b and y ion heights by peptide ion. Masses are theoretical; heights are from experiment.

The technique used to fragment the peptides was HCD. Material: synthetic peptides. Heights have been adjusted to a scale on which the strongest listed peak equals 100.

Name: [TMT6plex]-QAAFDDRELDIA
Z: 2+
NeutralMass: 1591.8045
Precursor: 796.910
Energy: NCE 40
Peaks
203.139:8 <y2>; 429.266:75 <b2>; 500.303:82 <b3>; 517.267:10 <b7 2+>;
638.330:16 <b9 2+>; 647.371:38 <b4>; 695.844:68 <b10 2+>; 716.394:61 <y6>;
762.398:100 <b5>; 831.421:73 <y7>; 877.425:54 <b6>; 946.448:8 <y8>;
1162.569:8 <b8>; 1235.590:22 <y11>

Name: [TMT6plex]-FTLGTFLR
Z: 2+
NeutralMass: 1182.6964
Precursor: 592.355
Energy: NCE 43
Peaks
175.119:100 <y1>; 288.203:8 <y2>; 377.239:33 <b1>; 435.271:6 <y3>;
478.286:40 <b2>; 536.319:4 <y4>; 591.370:21 <b3>; 593.341:15 <y5>;
648.392:45 <b4>; 706.425:15 <y6>; 749.440:56 <b5>; 807.472:24 <y7>;
896.508:13 <b6>

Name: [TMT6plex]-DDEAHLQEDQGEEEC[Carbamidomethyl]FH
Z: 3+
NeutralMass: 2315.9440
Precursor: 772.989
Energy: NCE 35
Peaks
156.077:100 <y1>; 303.145:22 <y2>; 345.197:14 <b1>; 399.185:78 <b5 2+>;
455.727:19 <b6 2+>; 460.224:19 <b2>; 463.176:14 <y3>; 519.756:19 <b7 2+>;
584.278:12 <b8 2+>; 589.267:33 <b3>; 592.218:5 <y4>; 641.791:28 <b9 2+>;
660.304:99 <b4>; 705.820:9 <b10 2+>; 721.261:7 <y5>; 734.331:13 <b11 2+>;
797.363:38 <b5>; 798.852:12 <b12 2+>; 863.374:6 <b13 2+>; 907.325:8 <y7>;
910.447:11 <b6>; 927.895:7 <b14 2+>; 1038.505:5 <b7>; 1150.411:3 <y9>;
1279.453:3 <y10>

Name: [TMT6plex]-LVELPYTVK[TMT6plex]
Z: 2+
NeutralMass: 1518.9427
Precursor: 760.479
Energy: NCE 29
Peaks
343.254:34 <b1>; 376.276:25 <y1>; 418.758:1 <y5 2+>; 442.323:26 <b2>;
475.344:7 <y2>; 571.365:49 <b3>; 576.392:8 <y3>; 684.449:83 <b4>;
739.455:5 <y4>; 781.502:3 <b5>; 836.508:100 <y5>; 944.565:6 <b6>;
949.592:24 <y6>; 1045.613:6 <b7>; 1078.635:25 <y7>; 1144.682:8 <b8>;
1177.703:25 <y8>

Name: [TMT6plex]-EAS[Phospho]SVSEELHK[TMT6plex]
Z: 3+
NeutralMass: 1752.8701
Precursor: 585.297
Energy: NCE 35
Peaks
257.171:88 <y2 2+>; 313.713:19 <y3 2+>; 359.213:10 <b1>; 376.276:100 <y1>;
378.234:6 <y4 2+>; 430.250:12 <b2>; 486.272:12 <y6 2+>; 513.335:100 <y2>;
626.419:21 <y3>; 684.280:2 <b4>; 783.349:8 <b5>; 884.504:4 <y5>;
971.536:5 <y6>; 999.423:3 <b7>; 1128.466:7 <b8>; 1241.550:2 <b9>

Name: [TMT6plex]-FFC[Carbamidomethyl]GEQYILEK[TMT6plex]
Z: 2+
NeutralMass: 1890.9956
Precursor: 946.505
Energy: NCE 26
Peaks
376.276:100 <y1>; 377.239:64 <b1>; 505.318:53 <y2>; 524.307:47 <b2>;
618.402:65 <y3>; 684.338:32 <b3>; 731.486:33 <y4>; 741.359:9 <b4>;
758.389:7 <y10 2+>; 870.402:43 <b5>; 894.550:29 <y5>; 998.460:34 <b6>;
1022.608:31 <y6>; 1161.524:31 <b7>; 1208.672:28 <y8>; 1274.608:44 <b8>;
1368.703:33 <y9>; 1387.692:27 <b9>; 1515.771:40 <y10>; 1516.734:58 <b10>

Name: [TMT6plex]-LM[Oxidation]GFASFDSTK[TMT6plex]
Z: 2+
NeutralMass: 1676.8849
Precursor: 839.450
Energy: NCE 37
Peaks
343.254:61 <b1>; 376.276:47 <y1>; 477.323:21 <y2>; 490.290:9 <b2>;
547.311:6 <b3>; 564.355:100 <y3>; 679.382:23 <y4>; 694.380:8 <b4>;
765.417:5 <b5>; 826.451:23 <y5>; 852.449:4 <b6>; 913.483:29 <y6>;
984.520:21 <y7>; 999.517:1 <b7>; 1114.544:9 <b8>; 1131.588:7 <y8>;
1188.610:22 <y9>; 1201.576:2 <b9>; 1302.624:2 <b10>; 1335.645:2 <y10>

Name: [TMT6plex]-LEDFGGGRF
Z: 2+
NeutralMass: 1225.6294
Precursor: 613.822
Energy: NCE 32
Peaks
166.086:25 <y1>; 322.187:6 <y2>; 343.254:14 <b1>; 472.297:17 <b2>;
493.252:18 <y5>; 531.282:30 <b8 2+>; 587.324:100 <b3>; 640.320:93 <y6>;
734.392:15 <b4>; 755.347:12 <y7>; 791.414:11 <b5>; 848.435:17 <b6>;
884.390:20 <y8>; 905.457:11 <b7>

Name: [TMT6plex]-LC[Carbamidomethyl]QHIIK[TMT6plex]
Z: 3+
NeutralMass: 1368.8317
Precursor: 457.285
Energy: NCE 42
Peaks
343.254:45 <b1>; 370.255:2 <y4 2+>; 376.276:86 <y1>; 384.705:13 <b4 2+>;
489.360:100 <y2>; 503.285:66 <b2>; 602.444:24 <y3>; 631.344:62 <b3>;
739.503:3 <y4>; 768.402:8 <b4>

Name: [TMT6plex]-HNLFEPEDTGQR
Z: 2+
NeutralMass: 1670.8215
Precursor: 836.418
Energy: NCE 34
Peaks
175.119:19 <y1>; 360.199:4 <y3>; 367.229:32 <b1>; 461.247:100 <y4>;
481.272:28 <b2>; 576.274:9 <y5>; 594.356:23 <b3>; 741.424:21 <b4>;
802.369:48 <y7>; 870.467:54 <b5>; 931.412:11 <y8>; 1078.480:21 <y9>;
1096.562:6 <b7>; 1191.564:14 <y10>; 1211.589:30 <b8>; 1305.607:29 <y11>;
1312.637:3 <b9>; 1497.717:4 <b11>

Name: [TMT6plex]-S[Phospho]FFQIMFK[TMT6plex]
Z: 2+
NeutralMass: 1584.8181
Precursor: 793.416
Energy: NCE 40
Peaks
376.276:100 <y1>; 397.169:34 <b1>; 523.344:81 <y2>; 654.385:97 <y3>;
691.305:7 <b3>; 767.469:45 <y4>; 819.364:13 <b4>; 895.527:20 <y5>;
1042.596:15 <y6>; 1189.664:10 <y7>

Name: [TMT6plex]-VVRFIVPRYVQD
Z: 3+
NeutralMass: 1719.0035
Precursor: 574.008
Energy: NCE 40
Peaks
134.045:22 <y1>; 262.103:17 <y2>; 292.708:81 <b3 2+>; 329.239:43 <b1>;
366.242:16 <b4 2+>; 422.784:28 <b5 2+>; 428.307:33 <b2>; 472.318:76 <b6 2+>;
520.845:9 <b7 2+>; 524.235:3 <y4>; 598.895:9 <b8 2+>; 696.393:7 <y11 2+>;
729.961:7 <b10 2+>; 777.389:100 <y6>; 844.561:5 <b5>; 876.457:33 <y7>;
943.629:10 <b6>; 989.541:21 <y8>; 1136.610:29 <y9>